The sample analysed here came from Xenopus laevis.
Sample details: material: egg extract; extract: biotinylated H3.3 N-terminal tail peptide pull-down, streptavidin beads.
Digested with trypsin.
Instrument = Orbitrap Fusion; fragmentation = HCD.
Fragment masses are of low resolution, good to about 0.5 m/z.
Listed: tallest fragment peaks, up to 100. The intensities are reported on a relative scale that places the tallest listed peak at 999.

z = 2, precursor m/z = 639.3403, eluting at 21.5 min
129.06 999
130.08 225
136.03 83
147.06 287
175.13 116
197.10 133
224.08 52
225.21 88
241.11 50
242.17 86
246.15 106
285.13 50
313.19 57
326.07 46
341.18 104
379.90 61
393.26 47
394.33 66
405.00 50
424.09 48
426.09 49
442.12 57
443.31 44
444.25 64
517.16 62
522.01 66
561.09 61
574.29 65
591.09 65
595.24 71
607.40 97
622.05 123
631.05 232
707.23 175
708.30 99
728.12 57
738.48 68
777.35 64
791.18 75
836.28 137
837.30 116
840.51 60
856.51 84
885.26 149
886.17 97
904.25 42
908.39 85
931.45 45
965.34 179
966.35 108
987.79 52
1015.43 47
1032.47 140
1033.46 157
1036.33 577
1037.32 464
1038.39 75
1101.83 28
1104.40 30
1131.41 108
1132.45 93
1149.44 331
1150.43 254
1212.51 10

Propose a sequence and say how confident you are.
* KLAEEGEQFVK - near certain

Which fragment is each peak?
147.06 [y_1+], 246.15 [y_2+], 393.26 [y_3+], 707.23 [y_6+], 836.28 [y_7+], 965.34 [y_8+], 1036.33 [y_9+], 1149.44 [y_10+], 242.17 [b_2+], 313.19 [b_3+], 442.12 [b_4+], 885.26 [b_8+], 1032.47 [b_9+], 1131.41 [b_10+], 129.06 [y_1-H2O+], 224.08 [b_2-H2O+], 424.09 [b_4-H2O+], 1015.43 [b_9-NH3+], 285.13 [a_3+], 631.05 [p-NH3++], 708.30 [y_6+ isotope], 886.17 [b_8+ isotope], 966.35 [y_8+ isotope], 1037.32 [y_9+ isotope], 1150.43 [y_10+ isotope]

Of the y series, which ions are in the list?
y1, y2, y3, y6, y7, y8, y9 and y10.

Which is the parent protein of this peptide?
Sterol carrier protein 2-like (LOC108715604, A0A8J1KJD2), residues 36 to 46.